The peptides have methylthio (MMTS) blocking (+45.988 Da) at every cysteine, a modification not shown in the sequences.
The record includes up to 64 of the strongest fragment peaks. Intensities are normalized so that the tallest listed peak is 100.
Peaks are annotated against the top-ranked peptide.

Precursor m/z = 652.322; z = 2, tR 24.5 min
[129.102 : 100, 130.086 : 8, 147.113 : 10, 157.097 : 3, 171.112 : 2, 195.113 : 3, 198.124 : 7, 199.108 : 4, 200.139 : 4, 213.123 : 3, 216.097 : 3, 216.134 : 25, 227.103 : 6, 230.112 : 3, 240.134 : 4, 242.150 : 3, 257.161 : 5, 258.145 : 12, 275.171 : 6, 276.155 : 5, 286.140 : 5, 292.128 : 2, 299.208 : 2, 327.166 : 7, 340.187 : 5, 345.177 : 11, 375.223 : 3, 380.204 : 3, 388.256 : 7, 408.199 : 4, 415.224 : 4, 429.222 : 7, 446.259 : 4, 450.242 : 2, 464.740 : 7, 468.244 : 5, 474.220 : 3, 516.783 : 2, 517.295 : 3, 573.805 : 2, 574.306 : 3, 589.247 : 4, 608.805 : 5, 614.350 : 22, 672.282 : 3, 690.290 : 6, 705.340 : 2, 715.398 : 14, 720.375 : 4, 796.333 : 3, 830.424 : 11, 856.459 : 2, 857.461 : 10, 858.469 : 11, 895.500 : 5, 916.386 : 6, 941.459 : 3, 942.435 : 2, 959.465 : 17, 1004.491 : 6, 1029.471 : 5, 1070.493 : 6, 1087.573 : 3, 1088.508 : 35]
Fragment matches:
* 129.10 = y1-H2O
* 130.09 = y1-NH3
* 147.11 = y1
* 198.12 = b2-H2O
* 199.11 = b2-NH3
* 216.13 = b2
* 227.10 = internal-PE
* 242.15 = internal-LQ
* 257.16 = y2-H2O
* 258.15 = y2-NH3
* 275.17 = y2
* 327.17 = b3-H2O
* 340.19 = internal-PEL
* 345.18 = b3
* 388.26 = y3
* 468.24 = internal-PELQ
* 474.22 = b4
* 517.30 = y4
* 589.25 = b5
* 608.81 = y10++
* 614.35 = y5
* 672.28 = b6-H2O
* 690.29 = b6
* 715.40 = y6
* 830.42 = y7
* 916.39 = b8
* 941.46 = y8-H2O
* 942.44 = y8-NH3
* 959.47 = y8
* 1029.47 = b9
* 1070.49 = y9-H2O
* 1088.51 = y9
Match: SKEEDTPELQK, probability 99%
Molecular formula: C54H90N14O23
Monoisotopic mass: 1302.6303 Da
Intensity explained: 75%
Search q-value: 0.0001
Source protein: Tudor domain-containing protein (Mp_3g13850, A0AAF6B0I9)
Protein positions: 511-521
Observed mass: 1302.629 Da
Residues whose order the peaks leave open: none

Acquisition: The specimen is from Marchantia polymorpha. The enzyme used for digestion was trypsin. The instrument in this experiment was Orbitrap Exploris 480; ions were fragmented by HCD.